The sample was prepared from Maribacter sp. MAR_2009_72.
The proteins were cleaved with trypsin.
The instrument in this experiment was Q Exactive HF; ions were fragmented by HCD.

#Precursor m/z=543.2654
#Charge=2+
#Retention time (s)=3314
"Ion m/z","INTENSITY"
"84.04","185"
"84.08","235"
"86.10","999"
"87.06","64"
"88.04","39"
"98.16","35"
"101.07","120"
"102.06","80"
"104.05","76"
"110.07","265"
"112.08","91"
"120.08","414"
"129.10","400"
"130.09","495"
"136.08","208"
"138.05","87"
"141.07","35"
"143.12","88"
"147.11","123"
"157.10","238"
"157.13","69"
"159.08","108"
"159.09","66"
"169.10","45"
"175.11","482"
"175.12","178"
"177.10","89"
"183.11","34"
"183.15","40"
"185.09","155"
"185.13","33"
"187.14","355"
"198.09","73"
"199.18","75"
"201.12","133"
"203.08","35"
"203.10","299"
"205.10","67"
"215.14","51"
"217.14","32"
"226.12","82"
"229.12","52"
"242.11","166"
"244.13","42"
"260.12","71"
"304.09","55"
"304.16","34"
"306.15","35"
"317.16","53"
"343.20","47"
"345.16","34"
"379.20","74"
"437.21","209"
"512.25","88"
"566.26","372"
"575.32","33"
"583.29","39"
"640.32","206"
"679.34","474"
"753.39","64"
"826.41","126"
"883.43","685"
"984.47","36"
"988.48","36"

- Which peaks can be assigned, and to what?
  m/z 175.12: y1
m/z 437.21: y3
m/z 566.26: y4
m/z 679.34: y5
m/z 826.41: y6
m/z 883.43: y7
m/z 984.47: y8
m/z 203.10: b2
m/z 260.12: b3
m/z 185.09: b2-H2O
m/z 242.11: b3-H2O
m/z 175.11: a2
m/z 141.07: int TG-H2O
m/z 159.08: int TG
m/z 177.10: int GF-CO
m/z 205.10: int GF
m/z 306.15: int TGF
m/z 84.04: immonium E-H2O
m/z 86.10: immonium L/I
m/z 88.04: immonium D
m/z 102.06: immonium E
m/z 120.08: immonium F

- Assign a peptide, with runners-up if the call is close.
  TTGFLEFDR
Confidence in the match: confident

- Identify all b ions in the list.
  b2 and b3.

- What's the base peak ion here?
  The m/z 86.10 peak is immonium L/I, meaning the immonium ion of leucine or isoleucine.